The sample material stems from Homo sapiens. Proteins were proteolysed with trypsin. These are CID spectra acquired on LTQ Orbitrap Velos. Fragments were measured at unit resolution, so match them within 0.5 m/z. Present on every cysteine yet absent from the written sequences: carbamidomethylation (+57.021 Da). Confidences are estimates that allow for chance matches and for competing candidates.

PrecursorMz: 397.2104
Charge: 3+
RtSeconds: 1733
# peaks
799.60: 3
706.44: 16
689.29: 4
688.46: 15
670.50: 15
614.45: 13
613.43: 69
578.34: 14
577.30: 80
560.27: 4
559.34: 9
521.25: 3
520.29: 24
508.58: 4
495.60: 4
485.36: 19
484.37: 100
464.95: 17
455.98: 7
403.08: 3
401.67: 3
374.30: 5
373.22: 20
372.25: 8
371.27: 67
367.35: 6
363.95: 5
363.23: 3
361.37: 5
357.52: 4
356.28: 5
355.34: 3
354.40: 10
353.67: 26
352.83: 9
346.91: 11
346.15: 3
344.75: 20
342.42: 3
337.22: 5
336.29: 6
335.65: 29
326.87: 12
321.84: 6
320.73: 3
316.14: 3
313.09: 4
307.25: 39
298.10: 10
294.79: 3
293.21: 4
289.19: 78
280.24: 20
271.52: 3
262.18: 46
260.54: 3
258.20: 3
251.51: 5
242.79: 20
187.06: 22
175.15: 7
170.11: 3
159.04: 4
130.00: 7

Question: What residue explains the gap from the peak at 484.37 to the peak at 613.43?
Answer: Difference 129.06, in line with glutamate (E) (residue mass 129.04).

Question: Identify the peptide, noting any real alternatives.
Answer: AVKQGESEVSR, probability 0.98

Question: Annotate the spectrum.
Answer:
y1	175.15
b5(2+)	242.79
y2	262.18
y5-18(2+)	280.24
y5(2+)	289.19
b6(2+)	307.25
y6-18(2+)	344.75
y6(2+)	353.67
y3	361.37
b9(2+)	464.95
b5	484.37
b5 iso1	485.36
y5	577.30
y5 iso1	578.34
b6	613.43
b6 iso1	614.45
y6	706.44

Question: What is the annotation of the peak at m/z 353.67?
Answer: m/z 353.67, ion y6(2+), the last 6 residues (ESEVSR), charge 2+.

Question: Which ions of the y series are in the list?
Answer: y1, y2, y3, y5 and y6.

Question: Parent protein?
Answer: Cytoskeleton-associated protein 4 (CKAP4, Q07065), residues 189 to 199.

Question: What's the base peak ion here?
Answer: The peak at m/z 484.37 belongs to b5, i.e. the first 5 residues (AVKQG), charge 1+.